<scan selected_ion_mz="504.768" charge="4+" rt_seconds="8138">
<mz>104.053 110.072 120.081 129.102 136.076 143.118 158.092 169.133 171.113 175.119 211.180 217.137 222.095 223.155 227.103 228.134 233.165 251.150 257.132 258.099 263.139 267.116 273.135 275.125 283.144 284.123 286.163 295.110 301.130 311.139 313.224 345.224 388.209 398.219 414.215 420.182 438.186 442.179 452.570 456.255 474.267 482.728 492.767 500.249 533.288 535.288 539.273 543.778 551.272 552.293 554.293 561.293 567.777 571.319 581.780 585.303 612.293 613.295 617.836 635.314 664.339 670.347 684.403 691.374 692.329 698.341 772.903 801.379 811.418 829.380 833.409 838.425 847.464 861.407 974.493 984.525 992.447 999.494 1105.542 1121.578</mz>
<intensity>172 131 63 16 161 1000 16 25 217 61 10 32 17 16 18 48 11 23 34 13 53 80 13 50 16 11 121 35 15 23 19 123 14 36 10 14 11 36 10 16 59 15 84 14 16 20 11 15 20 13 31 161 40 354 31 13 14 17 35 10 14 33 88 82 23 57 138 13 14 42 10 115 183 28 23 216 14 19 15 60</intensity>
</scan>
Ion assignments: M immonium 104.05 | H immonium 110.07 | F immonium 120.08 | Y immonium 136.08 | a2 143.12 | y1-NH3 158.09 | b2 171.11 | y1 175.12 | internal-IH-CO 223.16 | internal-PE 227.10 | b3 228.13 | internal-IH 251.15 | internal-MY-CO 267.12 | internal-HY-CO 273.14 | internal-HH 275.13 | internal-YF-CO 283.14 | internal-PEG 284.12 | y5 2+ 286.16 | internal-MY 295.11 | internal-HY 301.13 | internal-YF 311.14 | y3 345.22 | internal-IHH 388.21 | internal-FIH 398.22 | internal-HYL 414.22 | internal-HHY 438.19 | internal-MYF 442.18 | y4-H2O 456.26 | y4 474.27 | y8 2+ 492.77 | internal-IHHY 551.27 | y9-H2O 2+ 552.29 | y5-NH3 554.29 | y9 2+ 561.29 | y5 571.32 | b10 2+ 585.30 | y10 2+ 617.84 | b6 635.31 | y6 684.40 | y11 2+ 691.37 | y12 2+ 772.90 | y13 2+ 838.43 | y7 847.46 | y8 984.53 | y9 1121.58
Ranked matches:
1) GLGLMYFIHHYLPEGLR	almost certain
Calculated mass: 2015.0451 Da
Share of listed intensity explained: 85%
Bonds covered: 14 of 16
Taxon: Mus musculus
Order not shown by the fragments: G1-L2, G15-L16

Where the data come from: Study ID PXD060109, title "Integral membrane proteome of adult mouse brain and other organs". The sample derives from Mus musculus. Recorded for this sample: genotype: wild type; material: kidney; extract: integral membrane fraction (carbonate-extracted); time: adult. Digestion was done with trypsin.